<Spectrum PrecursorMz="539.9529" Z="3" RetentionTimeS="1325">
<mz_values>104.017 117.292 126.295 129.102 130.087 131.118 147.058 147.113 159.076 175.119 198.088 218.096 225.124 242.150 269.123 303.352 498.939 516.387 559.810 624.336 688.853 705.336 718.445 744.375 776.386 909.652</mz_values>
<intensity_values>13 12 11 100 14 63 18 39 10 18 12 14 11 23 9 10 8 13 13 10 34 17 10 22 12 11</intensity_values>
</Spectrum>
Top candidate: LQEESQNASDKLKK (90%)
PTMs: none
Elemental formula: C67H116N20O26
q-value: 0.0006
Taxon: Homo sapiens
Neutral mass: 1616.837 Da
Fragment annotation:
147.113: y1
516.387: y4
718.445: y6
559.810: y10++
624.336: y11++
688.853: y12++
242.150: b2
129.102: y1-H2O
130.087: y1-NH3
744.375: y13-NH3++
225.124: b2-NH3

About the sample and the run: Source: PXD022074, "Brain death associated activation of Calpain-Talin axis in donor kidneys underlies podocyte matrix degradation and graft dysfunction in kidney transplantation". organism=Homo sapiens. Conditions of this sample: run type: fraction series; material: kidney cortex biopsy, pooled; fraction: gel slice 05. The digestion used trypsin. MS used: Q Exactive HF.